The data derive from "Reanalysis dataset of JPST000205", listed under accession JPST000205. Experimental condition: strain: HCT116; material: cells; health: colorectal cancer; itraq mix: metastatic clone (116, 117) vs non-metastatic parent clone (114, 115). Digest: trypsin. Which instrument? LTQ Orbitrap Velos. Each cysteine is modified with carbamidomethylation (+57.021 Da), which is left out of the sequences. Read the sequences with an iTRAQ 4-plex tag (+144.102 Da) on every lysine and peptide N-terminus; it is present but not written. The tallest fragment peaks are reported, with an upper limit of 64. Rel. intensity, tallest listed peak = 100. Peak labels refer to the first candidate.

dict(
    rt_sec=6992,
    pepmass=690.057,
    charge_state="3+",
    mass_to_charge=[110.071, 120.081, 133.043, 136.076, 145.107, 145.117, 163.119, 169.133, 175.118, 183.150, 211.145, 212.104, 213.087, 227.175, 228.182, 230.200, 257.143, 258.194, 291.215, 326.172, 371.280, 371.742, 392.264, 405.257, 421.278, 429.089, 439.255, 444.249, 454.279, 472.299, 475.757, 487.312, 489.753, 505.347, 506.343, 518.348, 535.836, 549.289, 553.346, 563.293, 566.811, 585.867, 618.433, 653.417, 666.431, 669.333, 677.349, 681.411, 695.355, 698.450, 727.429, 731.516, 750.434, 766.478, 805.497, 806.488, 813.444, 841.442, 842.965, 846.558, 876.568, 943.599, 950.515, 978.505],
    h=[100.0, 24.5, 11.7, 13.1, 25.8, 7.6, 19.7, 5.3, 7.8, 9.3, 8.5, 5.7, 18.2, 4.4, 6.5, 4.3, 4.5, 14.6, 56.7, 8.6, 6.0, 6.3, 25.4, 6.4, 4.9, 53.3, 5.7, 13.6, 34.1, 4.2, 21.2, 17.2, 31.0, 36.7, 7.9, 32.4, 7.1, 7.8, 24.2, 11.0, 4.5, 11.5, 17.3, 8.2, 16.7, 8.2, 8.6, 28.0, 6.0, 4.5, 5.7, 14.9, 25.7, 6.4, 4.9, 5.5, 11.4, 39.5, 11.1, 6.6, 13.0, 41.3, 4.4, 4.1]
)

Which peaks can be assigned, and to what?
y1+ (291.22) | y2+ (392.26) | y3+ (505.35) | y4+ (618.43) | y5+ (731.52) | y6+ (846.56) | y7+ (943.60) | y7++ (472.30) | b1+ (258.19) | b2+ (371.28) | b3+ (518.35) | b4+ (681.41) | b5+ (841.44) | b6+ (978.51) | b6++ (489.75) | b7++ (563.29) | b9++ (669.33) | a1+ (230.20) | a4+ (653.42) | a5+ (813.44) | internal PD (213.09) | internal LL (227.18) | internal PDL (326.17) | internal PDLL (439.26) | immonium H (110.07) | immonium F (120.08) | immonium C(cam) (133.04) | immonium Y (136.08)

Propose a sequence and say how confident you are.
ILFYCHFPDLLLTK [99%]